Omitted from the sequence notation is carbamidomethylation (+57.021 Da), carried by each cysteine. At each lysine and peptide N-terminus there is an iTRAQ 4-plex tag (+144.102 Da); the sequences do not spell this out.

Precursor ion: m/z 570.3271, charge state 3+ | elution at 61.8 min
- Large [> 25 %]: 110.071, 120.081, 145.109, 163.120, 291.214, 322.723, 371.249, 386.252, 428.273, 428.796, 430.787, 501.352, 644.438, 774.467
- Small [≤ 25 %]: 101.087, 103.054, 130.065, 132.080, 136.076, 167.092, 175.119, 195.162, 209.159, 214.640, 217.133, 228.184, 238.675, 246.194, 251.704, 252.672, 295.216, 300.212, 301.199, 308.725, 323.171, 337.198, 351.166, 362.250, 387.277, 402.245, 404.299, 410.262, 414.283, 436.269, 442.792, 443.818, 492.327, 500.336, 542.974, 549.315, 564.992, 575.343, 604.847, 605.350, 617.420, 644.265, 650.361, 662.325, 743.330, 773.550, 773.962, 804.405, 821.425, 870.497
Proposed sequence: KLNPFGNTFLNR
Match confidence: secure
Mass error: -4.1 ppm; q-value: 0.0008; Precursor neutral mass: 1707.959 Da; Stretches of unproven order: L2-N3, G6-N7, L10-N11
Peak annotations: {"imm(F)": 120.081, "whole tag": 145.109, "y1": 175.119, "b1(2+)": 209.159, "b3(2+)": 322.723, "b4(2+)": 371.249, "y3": 402.245, "b5-NH3(2+)": 436.269, "y4": 549.315, "b3": 644.438, "y5": 650.361, "y7-NH3": 804.405, "y7": 821.425}

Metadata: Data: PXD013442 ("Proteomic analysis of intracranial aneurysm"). This sample is of Homo sapiens origin. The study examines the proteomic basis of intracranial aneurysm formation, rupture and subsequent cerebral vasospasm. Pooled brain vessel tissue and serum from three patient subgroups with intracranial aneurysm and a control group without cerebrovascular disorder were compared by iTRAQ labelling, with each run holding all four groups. The sample: material: brain vessel tissue; groups in itraq mix: control and three intracranial aneurysm subgroups (pooled). Cleavage enzyme: trypsin. Instrument: LTQ Orbitrap; fragmentation: HCD.